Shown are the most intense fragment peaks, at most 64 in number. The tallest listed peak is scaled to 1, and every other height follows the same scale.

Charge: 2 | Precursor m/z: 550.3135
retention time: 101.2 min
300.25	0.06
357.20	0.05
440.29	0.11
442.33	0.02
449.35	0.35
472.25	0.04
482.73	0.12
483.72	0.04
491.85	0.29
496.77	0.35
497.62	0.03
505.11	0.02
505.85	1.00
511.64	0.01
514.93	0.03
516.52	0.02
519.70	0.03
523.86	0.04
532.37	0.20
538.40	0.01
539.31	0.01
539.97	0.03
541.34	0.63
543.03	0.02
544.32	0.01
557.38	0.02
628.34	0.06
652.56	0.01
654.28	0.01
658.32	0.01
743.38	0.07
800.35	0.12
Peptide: [TMT6plex]-LVDADGPLA (99%)
Formula: C46[13C]4H83N10[15N]O16; Mass error: +0.1 ppm; Backbone bonds with an ion: 5 of 8; Protein match: Disintegrin and metalloproteinase domain-containing protein 10 (Adam10, O35598); Peptide ends: one end was not made by the enzyme
Matched peaks:
300.25 → y3+
357.20 → y4+
442.33 → b2+
472.25 → y5+
541.34 → precursor-H2O++
557.38 → b3+
628.34 → b4+
743.38 → b5+
800.35 → b6+

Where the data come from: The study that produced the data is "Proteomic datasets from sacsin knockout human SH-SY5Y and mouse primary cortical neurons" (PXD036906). Organism(s): Mus musculus. Cleavage enzyme: trypsin. Fragmentation was carried out by CID. Low-resolution MS/MS; allow 0.5 m/z on fragment masses.